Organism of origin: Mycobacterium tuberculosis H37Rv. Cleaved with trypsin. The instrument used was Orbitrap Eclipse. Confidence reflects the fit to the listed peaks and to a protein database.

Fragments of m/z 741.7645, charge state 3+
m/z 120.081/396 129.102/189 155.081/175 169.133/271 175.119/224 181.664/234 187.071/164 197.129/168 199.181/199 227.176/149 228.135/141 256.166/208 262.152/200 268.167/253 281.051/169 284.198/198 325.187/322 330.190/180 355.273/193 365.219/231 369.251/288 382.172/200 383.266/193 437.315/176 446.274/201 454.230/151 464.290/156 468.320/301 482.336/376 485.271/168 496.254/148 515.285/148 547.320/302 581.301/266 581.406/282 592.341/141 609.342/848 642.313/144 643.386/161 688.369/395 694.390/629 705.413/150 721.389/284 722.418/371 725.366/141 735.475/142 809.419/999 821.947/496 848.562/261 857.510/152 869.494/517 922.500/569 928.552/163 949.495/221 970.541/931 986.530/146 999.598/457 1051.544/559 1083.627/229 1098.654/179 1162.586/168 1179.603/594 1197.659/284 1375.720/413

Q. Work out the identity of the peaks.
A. 175.119 = y1 +R, 262.152 = y2 +S, 446.274 = y4 +AI, 547.320 = y5 +T, 694.390 = y6 +F, 809.419 = y7 +D, 922.500 = y8 +L, 1051.544 = y9 +E, 1179.603 = y10 +Q, 1375.720 = y12 +PV, 688.369 = y12^2, 821.947 = y15^2 +PGL, 970.541 = y18^2 +VVV, 227.176 = b2 +LL, 284.198 = b3 +G, 383.266 = b4 +V, 482.336 = b5 +V, 581.406 = b6 +V, 735.475 = b8 +PG, 848.562 = b9 +L, 1162.586 = y10-NH3, 581.301 = y10-H2O^2, 199.181 = a2, 355.273 = a4, 155.081 = internal PG, 169.133 = internal VP-CO, 197.129 = internal VP, 228.135 = internal VQ, 256.166 = internal GVV, 268.167 = internal PGL, 325.187 = internal PVQ, 365.219 = internal PGLP, 369.251 = internal LGVV, 454.230 = internal PVQE, 464.290 = internal PGLPV, 120.081 = imm(F)

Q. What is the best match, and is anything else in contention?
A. LLGVVVPGLPVQELDFTAISR - 0.99

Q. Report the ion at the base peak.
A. The ion y7 gives the peak at m/z 809.419; it corresponds to the last 7 residues (DFTAISR), charge 1+.

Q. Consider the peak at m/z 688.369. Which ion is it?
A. m/z 688.369 = y12^2; the last 12 residues (PVQELDFTAISR), charge 2+.

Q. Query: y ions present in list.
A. y1, y2, y4, y5, y6, y7, y8, y9, y10, y12, y15 and y18.